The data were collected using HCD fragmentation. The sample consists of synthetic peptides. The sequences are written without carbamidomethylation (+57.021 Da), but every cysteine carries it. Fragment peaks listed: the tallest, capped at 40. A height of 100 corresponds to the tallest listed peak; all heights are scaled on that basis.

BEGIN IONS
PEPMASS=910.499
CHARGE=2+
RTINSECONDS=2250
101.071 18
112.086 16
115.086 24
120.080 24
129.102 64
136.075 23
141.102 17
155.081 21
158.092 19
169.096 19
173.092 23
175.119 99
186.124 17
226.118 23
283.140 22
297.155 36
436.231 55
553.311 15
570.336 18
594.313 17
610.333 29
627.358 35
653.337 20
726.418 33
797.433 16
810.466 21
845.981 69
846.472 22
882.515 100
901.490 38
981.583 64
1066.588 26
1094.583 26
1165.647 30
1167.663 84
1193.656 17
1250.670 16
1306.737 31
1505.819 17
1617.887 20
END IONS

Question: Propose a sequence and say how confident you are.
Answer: EAPAQRWVGVVGPQGLR
Confidence: firm, 99%

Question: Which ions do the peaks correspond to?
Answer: imm Q = 101.071, imm R-NH3 = 112.086, int(AP-CO) = 141.102, int(GP) = 155.081, y1-NH3 = 158.092, int(AP) = 169.096, a2 = 173.092, y1 = 175.119, int(PQ) = 226.118, int(GPQ) = 283.140, int(PAQ) = 297.155, y5-NH3 = 553.311, y5 = 570.336, y6-NH3 = 610.333, y6 = 627.358, b6 = 653.337, y7 = 726.418, y15++ = 810.466, y16++ = 845.981, y9 = 882.515, precursor-H2O++ = 901.490, y10 = 981.583, b10 = 1094.583, a11 = 1165.647, y11 = 1167.663, b11 = 1193.656, b12 = 1250.670, y12-NH3 = 1306.737, y14-NH3 = 1505.819

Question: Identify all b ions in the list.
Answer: b6, b10, b11 and b12.